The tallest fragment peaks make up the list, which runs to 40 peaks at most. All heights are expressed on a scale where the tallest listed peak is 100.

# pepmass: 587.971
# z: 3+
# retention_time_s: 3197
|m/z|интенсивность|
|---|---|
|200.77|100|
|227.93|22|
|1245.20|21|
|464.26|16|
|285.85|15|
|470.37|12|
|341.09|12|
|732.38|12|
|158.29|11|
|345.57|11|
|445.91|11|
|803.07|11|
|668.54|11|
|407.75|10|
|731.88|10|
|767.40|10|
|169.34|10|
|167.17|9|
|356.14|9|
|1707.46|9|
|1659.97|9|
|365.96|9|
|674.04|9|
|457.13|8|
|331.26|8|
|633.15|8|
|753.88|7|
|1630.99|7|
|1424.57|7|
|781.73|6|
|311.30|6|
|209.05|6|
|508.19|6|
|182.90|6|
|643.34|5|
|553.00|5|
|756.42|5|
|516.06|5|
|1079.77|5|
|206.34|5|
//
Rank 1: DLAPFESFVLDNKPLG
ID confidence: 85%
Alternatives: n/a
Modified residues: none
Formula: C82H124N18O25
Calculated monoisotopic mass: 1760.8985 Da
Matched intensity: 9%
Cleavages seen: 4 of 15
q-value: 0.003
From protein: Arylphorin (733005, Q1HPP4)
Neutral mass: 1760.891 Da
Peptide ends: one end was not made by the enzyme
Order not fixed by the main ion series: D1-L2, P4-V9, D11-G16
What each peak is: {"y6": 643.34, "y13^2": 731.88, "y13^2 13C": 732.38, "y7": 756.42, "y14^2": 767.40}

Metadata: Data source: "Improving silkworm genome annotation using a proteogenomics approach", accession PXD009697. The sample was obtained from Bombyx mori. enzyme=trypsin. Spectrometer: LTQ Orbitrap.